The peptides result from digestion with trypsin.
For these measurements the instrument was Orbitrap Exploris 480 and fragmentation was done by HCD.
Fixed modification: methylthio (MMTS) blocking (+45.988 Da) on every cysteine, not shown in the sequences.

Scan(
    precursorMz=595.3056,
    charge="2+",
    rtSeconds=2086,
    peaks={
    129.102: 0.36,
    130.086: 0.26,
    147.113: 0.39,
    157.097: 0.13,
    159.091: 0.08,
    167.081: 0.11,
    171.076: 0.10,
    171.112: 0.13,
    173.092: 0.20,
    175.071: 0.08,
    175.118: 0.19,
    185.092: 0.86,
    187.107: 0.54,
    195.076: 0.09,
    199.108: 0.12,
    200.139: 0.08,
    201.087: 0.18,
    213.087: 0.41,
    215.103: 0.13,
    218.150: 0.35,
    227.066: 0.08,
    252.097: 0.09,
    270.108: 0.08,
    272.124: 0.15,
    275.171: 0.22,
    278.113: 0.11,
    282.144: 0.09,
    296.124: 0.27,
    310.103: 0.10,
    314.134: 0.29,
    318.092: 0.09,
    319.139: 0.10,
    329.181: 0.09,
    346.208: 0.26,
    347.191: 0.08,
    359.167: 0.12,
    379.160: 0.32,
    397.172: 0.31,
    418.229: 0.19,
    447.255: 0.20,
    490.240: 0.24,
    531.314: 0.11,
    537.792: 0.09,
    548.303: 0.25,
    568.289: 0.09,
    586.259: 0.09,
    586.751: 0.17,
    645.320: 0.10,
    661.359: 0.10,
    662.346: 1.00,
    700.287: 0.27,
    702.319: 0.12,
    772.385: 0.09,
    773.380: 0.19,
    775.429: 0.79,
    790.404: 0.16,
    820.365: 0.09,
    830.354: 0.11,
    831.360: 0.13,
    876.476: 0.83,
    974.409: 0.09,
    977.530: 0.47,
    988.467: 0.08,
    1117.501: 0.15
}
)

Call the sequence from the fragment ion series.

Precursor neutral mass is 1188.597 Da (m/z 595.3056, charge state 2+).

y series, reading in from the C-terminus, initial value water plus a proton (19.018):
y1 147.113: +128.095 = K
y2 218.150: +71.037 = A
y3 275.171: +57.021 = G
y4 346.208: +71.037 = A
y5 447.255: +101.047 = T
y6 548.303: +101.048 = T
y7 662.346: +114.043 = N
y8 775.429: +113.083 = L/I
y9 876.476: +101.047 = T
y10 977.530: +101.054 = T
Whole peptide (MH+) minus the last y ion: 212.07 = a gap (could be D + P, in either order)

Here is the b series, read from the N-terminus and starting from a proton (1.007):
b2 213.087: +212.080 = a gap (could be D + P, in either order)
b3 314.134: +101.047 = T

So far the sequence reads <212.080>TTLNTTAGAK, with masses in place of the unread parts. Each L may be isoleucine.

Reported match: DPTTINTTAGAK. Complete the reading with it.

212.080 Da is DP, whose residues add up to 212.080.
Calculated mass 1188.599 Da; observed 1188.597 Da.

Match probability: 99%
Labelled peaks:
147.113	y1
218.150	y2
275.171	y3
346.208	y4
447.255	y5
548.303	y6
662.346	y7
775.429	y8
876.476	y9
977.530	y10
537.792	y11++
213.087	b2
314.134	b3
129.102	y1-H2O
130.086	y1-NH3
200.139	y2-H2O
329.181	y4-NH3
645.320	y7-NH3
195.076	b2-H2O
296.124	b3-H2O
397.172	b4-H2O
185.092	a2
171.112	internal-PT-CO
173.092	internal-TA
199.108	internal-PT